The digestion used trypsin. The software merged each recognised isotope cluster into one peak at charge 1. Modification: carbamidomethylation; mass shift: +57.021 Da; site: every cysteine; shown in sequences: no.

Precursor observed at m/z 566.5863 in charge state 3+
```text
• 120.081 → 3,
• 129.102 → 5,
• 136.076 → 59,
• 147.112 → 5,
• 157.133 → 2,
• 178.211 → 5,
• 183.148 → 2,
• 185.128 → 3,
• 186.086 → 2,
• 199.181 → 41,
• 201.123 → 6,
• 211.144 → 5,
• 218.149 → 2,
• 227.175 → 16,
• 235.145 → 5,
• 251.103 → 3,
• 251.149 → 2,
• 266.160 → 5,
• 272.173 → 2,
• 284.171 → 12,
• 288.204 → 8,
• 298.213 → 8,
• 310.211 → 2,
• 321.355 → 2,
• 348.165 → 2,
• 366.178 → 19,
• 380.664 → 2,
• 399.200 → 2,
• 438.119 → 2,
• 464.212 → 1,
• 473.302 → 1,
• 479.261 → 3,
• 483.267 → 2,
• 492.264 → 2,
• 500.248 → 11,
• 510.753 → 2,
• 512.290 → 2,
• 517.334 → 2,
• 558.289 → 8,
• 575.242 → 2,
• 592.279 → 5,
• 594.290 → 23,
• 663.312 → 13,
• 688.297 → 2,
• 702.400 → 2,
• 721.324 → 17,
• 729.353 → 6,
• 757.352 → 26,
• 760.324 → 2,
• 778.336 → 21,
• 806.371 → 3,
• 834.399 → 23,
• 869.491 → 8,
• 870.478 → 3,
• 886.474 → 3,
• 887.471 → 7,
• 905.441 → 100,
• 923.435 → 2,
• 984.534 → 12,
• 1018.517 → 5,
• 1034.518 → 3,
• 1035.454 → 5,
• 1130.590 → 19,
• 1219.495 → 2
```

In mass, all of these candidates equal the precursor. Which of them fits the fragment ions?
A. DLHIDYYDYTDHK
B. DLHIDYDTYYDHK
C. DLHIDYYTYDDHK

A
Matched fragment ions of the b and y series: 12 for A, 8 for B and 9 for C.

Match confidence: near certain
Fragment assignments: y1 (147.112), y2 (284.171), y3 (399.200), y4 (500.248), y5 (663.312), y6 (778.336), y9 (1219.495), b3 (366.178), b4 (479.261), b5 (594.290), b6 (757.352), b8 (1035.454), y1-H2O (129.102), y2-H2O (266.160), y6-H2O (760.324), y6-H2O++ (380.664), b3-H2O (348.165), a2 (201.123), a6 (729.353), imm. Y (136.076)